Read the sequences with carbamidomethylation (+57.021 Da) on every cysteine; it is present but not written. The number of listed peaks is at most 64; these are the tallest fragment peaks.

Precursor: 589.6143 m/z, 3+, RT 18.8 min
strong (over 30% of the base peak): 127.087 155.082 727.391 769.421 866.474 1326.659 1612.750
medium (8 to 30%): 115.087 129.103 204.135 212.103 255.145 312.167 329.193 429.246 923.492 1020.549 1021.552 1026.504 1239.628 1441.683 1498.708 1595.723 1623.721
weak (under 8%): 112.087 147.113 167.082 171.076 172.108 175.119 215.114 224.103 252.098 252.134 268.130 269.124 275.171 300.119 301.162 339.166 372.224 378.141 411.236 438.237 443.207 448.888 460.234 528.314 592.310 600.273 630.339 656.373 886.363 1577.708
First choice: GPNGDSGRP(ox)GEPGLMGPR, 0.70
Measured neutral mass: 1765.821 Da
Assignments: Imm-R-NH3 at 112.087, a(2) at 127.087, b(2) at 155.082, internal P(ox)G at 171.076, y(1) at 175.119, internal PN at 212.103, b(3)-NH3 at 252.098, y(2)-NH3 at 255.145, b(3) at 269.124, internal P(ox)GE at 300.119, internal SGR at 301.162, y(3)-NH3 at 312.167, y(3) at 329.193, y(4)-NH3 at 443.207, y(4) at 460.234, y(6) at 630.339, y(7) at 727.391, y(10) at 1026.504, y(12) at 1239.628, y(13) at 1326.659, y(14) at 1441.683, y(15) at 1498.708, y(16)-NH3 at 1595.723, y(16) at 1612.750

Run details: Origin (species): Equus caballus. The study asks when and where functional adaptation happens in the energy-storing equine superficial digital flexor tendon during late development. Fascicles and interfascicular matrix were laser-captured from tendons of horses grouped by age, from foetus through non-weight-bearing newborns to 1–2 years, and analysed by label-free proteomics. Conditions of this sample: material: superficial digital flexor tendon fascicles; time: 0-1 month. Digestion: trypsin. The data come from Q Exactive.